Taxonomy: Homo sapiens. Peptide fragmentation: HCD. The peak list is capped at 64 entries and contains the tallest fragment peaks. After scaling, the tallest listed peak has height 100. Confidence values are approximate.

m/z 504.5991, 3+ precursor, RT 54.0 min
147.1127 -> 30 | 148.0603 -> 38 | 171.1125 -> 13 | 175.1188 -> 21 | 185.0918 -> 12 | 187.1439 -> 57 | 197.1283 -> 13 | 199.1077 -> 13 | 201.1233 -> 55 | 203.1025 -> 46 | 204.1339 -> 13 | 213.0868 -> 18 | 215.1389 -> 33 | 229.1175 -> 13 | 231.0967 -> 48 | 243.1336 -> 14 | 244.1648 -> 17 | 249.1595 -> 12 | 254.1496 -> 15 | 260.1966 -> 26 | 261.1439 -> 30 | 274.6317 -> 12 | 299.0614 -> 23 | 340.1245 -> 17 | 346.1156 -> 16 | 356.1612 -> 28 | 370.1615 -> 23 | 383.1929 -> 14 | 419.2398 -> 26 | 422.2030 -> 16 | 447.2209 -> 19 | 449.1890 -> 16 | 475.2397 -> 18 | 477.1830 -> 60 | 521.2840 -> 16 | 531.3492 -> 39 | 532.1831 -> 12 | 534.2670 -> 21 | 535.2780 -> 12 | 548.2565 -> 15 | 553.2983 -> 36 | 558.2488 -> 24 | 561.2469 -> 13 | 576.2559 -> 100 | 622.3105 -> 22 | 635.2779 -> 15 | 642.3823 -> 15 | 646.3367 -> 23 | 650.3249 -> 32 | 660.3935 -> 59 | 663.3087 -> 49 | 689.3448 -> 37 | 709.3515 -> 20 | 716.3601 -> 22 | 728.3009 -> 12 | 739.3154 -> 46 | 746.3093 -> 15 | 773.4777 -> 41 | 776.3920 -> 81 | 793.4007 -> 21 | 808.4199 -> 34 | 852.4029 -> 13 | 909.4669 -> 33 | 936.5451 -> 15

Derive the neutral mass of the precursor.
Taking the proton mass 1.00728 off the m/z and then multiplying by 3 gives 1510.775 Da.

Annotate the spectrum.
ion	m/z
y(1)	147.1127
y(2)	260.1966
y(3)(2+)	187.1439
y(5)	531.3492
y(6)	660.3935
y(7)	773.4777
y(8)	936.5451
b(3)	340.1245
b(4)	477.1830
b(5)	576.2559
b(6)	739.3154
b(6)(2+)	370.1615
b(7)	852.4029
y(6)-H2O	642.3823
a(4)	449.1890
a(5)	548.2565

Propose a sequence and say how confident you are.
SDHHVYLEGTLLK (firm)

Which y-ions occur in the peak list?
y1, y2, y3, y5, y6, y7 and y8.

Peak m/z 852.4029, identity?
m/z 852.4029 is assigned as b(7), that is, the first 7 residues (SDHHVYL), charge 1+.